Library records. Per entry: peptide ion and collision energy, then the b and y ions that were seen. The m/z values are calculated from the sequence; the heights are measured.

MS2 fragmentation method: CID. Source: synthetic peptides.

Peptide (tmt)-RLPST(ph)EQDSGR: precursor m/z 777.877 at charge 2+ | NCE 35
m/z 232.140: 20 [y(2)]
m/z 319.172: 850 [y(3)]
m/z 346.154: 20 [y(6)++]
m/z 386.271: 470 [b(1)]
m/z 432.731: 40 [b(5)++]
m/z 434.199: 110 [y(4)]
m/z 480.177: 10 [y(8)++]
m/z 497.252: 70 [b(6)++]
m/z 499.355: 450 [b(2)]
m/z 528.703: 40 [y(9)++]
m/z 561.281: 100 [b(7)++]
m/z 562.258: 300 [y(5)]
m/z 585.245: 20 [y(10)++]
m/z 596.408: 50 [b(3)]
m/z 618.795: 50 [b(8)++]
m/z 662.311: 120 [b(9)++]
m/z 683.440: 210 [b(4)]
m/z 690.822: 160 [b(10)++]
m/z 691.301: 800 [y(6)]
m/z 864.454: 20 [b(5)]
m/z 872.315: 40 [y(7)]
m/z 959.347: 180 [y(8)]
m/z 993.497: 130 [b(6)]
m/z 1056.399: 540 [y(9)]
m/z 1121.555: 140 [b(7)]
m/z 1169.483: 200 [y(10)]
m/z 1236.582: 1000 [b(8)]
m/z 1323.614: 20 [b(9)]
m/z 1380.636: 90 [b(10)]

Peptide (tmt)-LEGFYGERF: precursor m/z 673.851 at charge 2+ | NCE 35
m/z 322.187: 280 [y(2)]
m/z 343.254: 240 [b(1)]
m/z 451.230: 30 [y(3)]
m/z 472.297: 520 [b(2)]
m/z 508.251: 90 [y(4)]
m/z 529.318: 180 [b(3)]
m/z 591.311: 1000 [b(8)++]
m/z 676.387: 110 [b(4)]
m/z 818.383: 50 [y(6)]
m/z 839.450: 480 [b(5)]
m/z 875.405: 620 [y(7)]
m/z 896.472: 240 [b(6)]
m/z 1004.447: 390 [y(8)]
m/z 1025.514: 640 [b(7)]

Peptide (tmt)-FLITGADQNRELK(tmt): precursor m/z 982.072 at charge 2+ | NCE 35
m/z 376.276: 170 [y(1)]
m/z 377.239: 310 [b(1)]
m/z 489.360: 150 [y(2)]
m/z 490.323: 440 [b(2)]
m/z 508.806: 120 [y(6)++]
m/z 566.320: 10 [y(7)++]
m/z 601.838: 20 [y(8)++]
m/z 603.407: 390 [b(3)]
m/z 618.402: 90 [y(3)]
m/z 630.349: 20 [y(9)++]
m/z 673.375: 40 [b(10)++]
m/z 680.873: 60 [y(10)++]
m/z 704.454: 220 [b(4)]
m/z 737.896: 150 [b(11)++]
m/z 761.476: 120 [b(5)]
m/z 774.503: 60 [y(4)]
m/z 794.438: 140 [b(12)++]
m/z 832.513: 150 [b(6)]
m/z 888.546: 80 [y(5)]
m/z 947.540: 1000 [b(7)]
m/z 1016.605: 810 [y(6)]
m/z 1075.599: 50 [b(8)]
m/z 1131.632: 130 [y(7)]
m/z 1189.641: 40 [b(9)]
m/z 1202.669: 90 [y(8)]
m/z 1259.691: 330 [y(9)]
m/z 1345.743: 50 [b(10)]
m/z 1360.738: 480 [y(10)]
m/z 1473.822: 220 [y(11)]
m/z 1474.785: 220 [b(11)]
m/z 1586.906: 140 [y(12)]
m/z 1587.869: 190 [b(12)]

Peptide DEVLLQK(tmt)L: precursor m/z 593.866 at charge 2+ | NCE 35
m/z 245.077: 60 [b(2)]
m/z 344.145: 140 [b(3)]
m/z 365.755: 10 [y(4)++]
m/z 422.297: 30 [y(5)++]
m/z 457.229: 160 [b(4)]
m/z 471.831: 140 [y(6)++]
m/z 489.360: 250 [y(2)]
m/z 528.319: 1000 [b(7)++]
m/z 570.313: 310 [b(5)]
m/z 617.418: 370 [y(3)]
m/z 698.372: 110 [b(6)]
m/z 730.502: 210 [y(4)]
m/z 843.586: 130 [y(5)]
m/z 942.655: 10 [y(6)]

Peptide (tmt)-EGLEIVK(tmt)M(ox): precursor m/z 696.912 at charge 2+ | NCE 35
m/z 614.389: 1000 [b(7)++]
m/z 622.380: 143 [y(3)]
m/z 658.361: 286 [b(4)]
m/z 771.445: 143 [b(5)]
m/z 870.513: 143 [b(6)]

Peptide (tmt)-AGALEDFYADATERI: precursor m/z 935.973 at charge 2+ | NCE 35
m/z 288.203: 50 [y(2)]
m/z 301.207: 90 [b(1)]
m/z 358.229: 70 [b(2)]
m/z 388.201: 10 [y(7)++]
m/z 417.246: 10 [y(3)]
m/z 429.266: 170 [b(3)]
m/z 518.293: 30 [y(4)]
m/z 542.350: 170 [b(4)]
m/z 543.267: 40 [y(9)++]
m/z 589.330: 780 [y(5)]
m/z 600.780: 50 [y(10)++]
m/z 665.302: 20 [y(11)++]
m/z 671.393: 340 [b(5)]
m/z 704.357: 90 [y(6)]
m/z 721.844: 50 [y(12)++]
m/z 757.362: 30 [y(13)++]
m/z 775.394: 110 [y(7)]
m/z 785.873: 90 [y(14)++]
m/z 786.419: 1000 [b(6)]
m/z 870.426: 550 [b(14)++]
m/z 1085.526: 830 [y(9)]
m/z 1096.551: 170 [b(8)]
m/z 1167.588: 130 [b(9)]
m/z 1200.553: 200 [y(10)]
m/z 1282.615: 870 [b(10)]
m/z 1329.596: 140 [y(11)]
m/z 1353.652: 70 [b(11)]
m/z 1442.680: 100 [y(12)]
m/z 1454.700: 40 [b(12)]
m/z 1513.717: 40 [y(13)]
m/z 1570.738: 100 [y(14)]
m/z 1583.743: 70 [b(13)]

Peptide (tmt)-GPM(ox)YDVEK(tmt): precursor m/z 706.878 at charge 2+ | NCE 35
m/z 376.276: 375 [y(1)]
m/z 505.318: 125 [y(2)]
m/z 604.387: 1000 [y(3)]
m/z 719.414: 125 [y(4)]
m/z 809.370: 500 [b(5)]
m/z 1037.481: 125 [b(7)]

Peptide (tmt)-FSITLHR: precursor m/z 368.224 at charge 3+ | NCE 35
m/z 156.593: 120 [y(2)++]
m/z 175.119: 170 [y(1)]
m/z 213.135: 190 [y(3)++]
m/z 263.658: 810 [y(4)++]
m/z 312.178: 840 [y(2)]
m/z 320.200: 70 [y(5)++]
m/z 377.239: 30 [b(1)]
m/z 425.262: 1000 [y(3)]
m/z 464.271: 870 [b(2)]
m/z 526.310: 1000 [y(4)]
m/z 577.355: 930 [b(3)]
m/z 678.402: 250 [b(4)]
m/z 791.486: 60 [b(5)]

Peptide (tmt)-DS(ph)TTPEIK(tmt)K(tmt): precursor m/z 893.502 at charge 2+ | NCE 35
m/z 345.197: 300 [b(1)]
m/z 376.276: 310 [y(1)]
m/z 512.195: 80 [b(2)]
m/z 536.860: 150 [y(5)++]
m/z 587.384: 420 [y(6)++]
m/z 613.243: 10 [b(3)]
m/z 637.908: 110 [y(7)++]
m/z 705.868: 450 [b(8)++]
m/z 714.291: 50 [b(4)]
m/z 721.407: 620 [y(8)++]
m/z 733.534: 170 [y(2)]
m/z 811.344: 130 [b(5)]
m/z 846.618: 550 [y(3)]
m/z 940.386: 110 [b(6)]
m/z 975.660: 40 [y(4)]
m/z 1053.470: 90 [b(7)]
m/z 1072.713: 1000 [y(5)]
m/z 1173.761: 210 [y(6)]
m/z 1274.808: 310 [y(7)]
m/z 1410.728: 50 [b(8)]
m/z 1441.807: 290 [y(8)]

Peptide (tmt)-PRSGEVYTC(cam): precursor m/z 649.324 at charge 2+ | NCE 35
m/z 280.096: 409 [y(2)]
m/z 314.192: 23 [b(4)++]
m/z 327.223: 11 [b(1)]
m/z 378.714: 318 [b(5)++]
m/z 428.248: 261 [b(6)++]
m/z 443.159: 136 [y(3)]
m/z 483.324: 68 [b(2)]
m/z 486.216: 23 [y(8)++]
m/z 509.780: 682 [b(7)++]
m/z 542.228: 91 [y(4)]
m/z 560.303: 875 [b(8)++]
m/z 570.356: 682 [b(3)]
m/z 627.378: 1000 [b(4)]
m/z 756.420: 330 [b(5)]
m/z 855.489: 489 [b(6)]
m/z 971.425: 34 [y(8)]
m/z 1018.552: 580 [b(7)]
m/z 1119.600: 250 [b(8)]

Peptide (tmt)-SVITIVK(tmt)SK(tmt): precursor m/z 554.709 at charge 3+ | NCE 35
m/z 188.642: 50 [y(1)++]
m/z 317.202: 290 [b(1)]
m/z 376.276: 300 [y(1)]
m/z 410.786: 320 [y(3)++]
m/z 416.271: 400 [b(2)]
m/z 460.321: 400 [y(4)++]
m/z 463.308: 590 [y(2)]
m/z 516.863: 350 [y(5)++]
m/z 529.355: 360 [b(3)]
m/z 567.387: 660 [y(6)++]
m/z 600.410: 660 [b(7)++]
m/z 623.929: 1000 [y(7)++]
m/z 630.402: 330 [b(4)]
m/z 643.926: 330 [b(8)++]
m/z 673.463: 640 [y(8)++]
m/z 743.486: 500 [b(5)]
m/z 820.566: 250 [y(3)]
m/z 842.555: 190 [b(6)]
m/z 919.634: 210 [y(4)]
m/z 1032.718: 50 [y(5)]
m/z 1133.766: 100 [y(6)]

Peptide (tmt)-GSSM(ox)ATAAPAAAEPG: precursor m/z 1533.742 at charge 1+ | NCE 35
m/z 461.256: 21 [b(3)]
m/z 608.291: 31 [b(4)]
m/z 612.299: 31 [y(7)]
m/z 679.328: 52 [b(5)]
m/z 683.336: 10 [y(8)]
m/z 780.376: 124 [b(6)]
m/z 851.413: 278 [b(7)]
m/z 922.450: 794 [b(8)]
m/z 1019.503: 21 [b(9)]
m/z 1090.540: 134 [b(10)]
m/z 1161.577: 196 [b(11)]
m/z 1232.614: 268 [b(12)]
m/z 1361.657: 1000 [b(13)]
m/z 1458.710: 21 [b(14)]

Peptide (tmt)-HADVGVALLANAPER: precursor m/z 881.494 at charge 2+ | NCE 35
m/z 304.162: 10 [y(2)]
m/z 367.229: 200 [b(1)]
m/z 385.711: 10 [y(7)++]
m/z 401.214: 40 [y(3)]
m/z 438.266: 140 [b(2)]
m/z 440.248: 70 [b(7)++]
m/z 472.251: 70 [y(4)]
m/z 477.772: 20 [y(9)++]
m/z 496.790: 50 [b(8)++]
m/z 553.293: 1000 [b(3)]
m/z 586.294: 90 [y(5)]
m/z 652.362: 210 [b(4)]
m/z 657.331: 180 [y(6)]
m/z 681.391: 50 [b(12)++]
m/z 709.383: 180 [b(5)]
m/z 729.917: 10 [b(13)++]
m/z 770.416: 90 [y(7)]
m/z 808.451: 210 [b(6)]
m/z 954.537: 190 [y(9)]
m/z 992.573: 160 [b(8)]
m/z 1053.605: 90 [y(10)]
m/z 1105.657: 90 [b(9)]
m/z 1110.627: 360 [y(11)]
m/z 1176.694: 70 [b(10)]
m/z 1209.695: 770 [y(12)]
m/z 1290.737: 60 [b(11)]
m/z 1324.722: 190 [y(13)]
m/z 1361.774: 90 [b(12)]
m/z 1395.759: 220 [y(14)]
m/z 1458.827: 30 [b(13)]
m/z 1587.869: 50 [b(14)]

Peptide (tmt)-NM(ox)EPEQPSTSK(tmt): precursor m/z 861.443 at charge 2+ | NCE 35
m/z 344.213: 140 [b(1)]
m/z 376.276: 90 [y(1)]
m/z 463.308: 110 [y(2)]
m/z 491.249: 40 [b(2)]
m/z 551.801: 30 [y(8)++]
m/z 564.355: 90 [y(3)]
m/z 620.291: 470 [b(3)]
m/z 651.387: 80 [y(4)]
m/z 717.344: 30 [b(4)]
m/z 748.440: 960 [y(5)]
m/z 846.386: 230 [b(5)]
m/z 876.499: 190 [y(6)]
m/z 974.445: 440 [b(6)]
m/z 1005.541: 10 [y(7)]
m/z 1071.498: 10 [b(7)]
m/z 1102.594: 1000 [y(8)]
m/z 1158.530: 40 [b(8)]
m/z 1231.637: 110 [y(9)]
m/z 1259.578: 40 [b(9)]
m/z 1346.610: 40 [b(10)]
m/z 1378.672: 50 [y(10)]